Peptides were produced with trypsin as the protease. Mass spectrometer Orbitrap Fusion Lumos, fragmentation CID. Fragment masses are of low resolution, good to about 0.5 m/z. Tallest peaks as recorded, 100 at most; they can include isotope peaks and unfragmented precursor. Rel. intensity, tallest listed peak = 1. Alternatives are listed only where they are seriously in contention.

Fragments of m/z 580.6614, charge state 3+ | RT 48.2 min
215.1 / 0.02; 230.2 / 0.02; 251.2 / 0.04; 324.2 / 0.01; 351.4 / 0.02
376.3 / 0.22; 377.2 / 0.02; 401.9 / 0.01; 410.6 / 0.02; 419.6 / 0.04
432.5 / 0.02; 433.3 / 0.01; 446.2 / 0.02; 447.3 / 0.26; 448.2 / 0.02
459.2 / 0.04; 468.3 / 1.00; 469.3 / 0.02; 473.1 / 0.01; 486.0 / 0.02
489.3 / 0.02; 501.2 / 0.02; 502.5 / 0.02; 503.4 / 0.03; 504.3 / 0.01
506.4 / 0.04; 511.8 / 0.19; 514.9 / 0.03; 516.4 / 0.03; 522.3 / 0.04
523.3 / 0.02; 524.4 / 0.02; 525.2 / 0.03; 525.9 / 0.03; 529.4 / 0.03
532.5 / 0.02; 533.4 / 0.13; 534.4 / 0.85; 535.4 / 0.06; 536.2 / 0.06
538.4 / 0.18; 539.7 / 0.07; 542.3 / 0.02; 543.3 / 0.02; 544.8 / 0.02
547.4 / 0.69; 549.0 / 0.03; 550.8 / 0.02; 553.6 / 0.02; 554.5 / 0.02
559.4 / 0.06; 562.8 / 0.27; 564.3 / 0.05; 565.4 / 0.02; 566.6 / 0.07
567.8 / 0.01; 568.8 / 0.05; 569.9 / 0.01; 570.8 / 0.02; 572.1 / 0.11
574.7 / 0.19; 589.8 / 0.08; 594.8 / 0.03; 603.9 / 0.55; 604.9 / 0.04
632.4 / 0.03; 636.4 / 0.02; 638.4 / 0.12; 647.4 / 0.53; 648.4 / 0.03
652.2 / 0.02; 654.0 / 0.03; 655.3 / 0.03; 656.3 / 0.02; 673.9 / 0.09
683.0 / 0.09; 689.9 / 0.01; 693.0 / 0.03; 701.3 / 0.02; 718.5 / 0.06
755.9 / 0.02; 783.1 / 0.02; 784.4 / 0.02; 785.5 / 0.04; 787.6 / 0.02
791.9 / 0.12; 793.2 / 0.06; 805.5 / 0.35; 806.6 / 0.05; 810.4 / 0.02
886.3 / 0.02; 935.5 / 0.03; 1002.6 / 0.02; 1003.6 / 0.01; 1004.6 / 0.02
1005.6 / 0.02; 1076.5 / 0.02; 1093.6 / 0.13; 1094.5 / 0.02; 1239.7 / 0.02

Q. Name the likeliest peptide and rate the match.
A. (+229.16)-RDAFTDSAISAK(+229.16)
ID confidence: near certain, 99%

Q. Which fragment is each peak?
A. 376.3 -> y1; 447.3 -> y2; 534.4 -> y3; 647.4 -> y4; 718.5 -> y5; 805.5 -> y6; 1239.7 -> y10; 501.2 -> b2; 251.2 -> b2^2+; 935.5 -> b6; 468.3 -> b6^2+; 1093.6 -> b8; 547.4 -> b8^2+; 603.9 -> b9^2+; 683.0 -> b11^2+; 516.4 -> y3-H2O; 1076.5 -> b8-NH3; 538.4 -> b8-H2O^2+; 638.4 -> b10-H2O^2+; 673.9 -> b11-H2O^2+; 574.7 -> prec-H2O^3+; 377.2 -> y1 M+1; 448.2 -> y2 M+1; 535.4 -> y3 M+1; 648.4 -> y4 M+1; 806.6 -> y6 M+1; 1094.5 -> b8 M+1

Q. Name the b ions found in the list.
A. b2, b6, b8, b9 and b11.

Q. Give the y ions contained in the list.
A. y1, y2, y3, y4, y5, y6 and y10.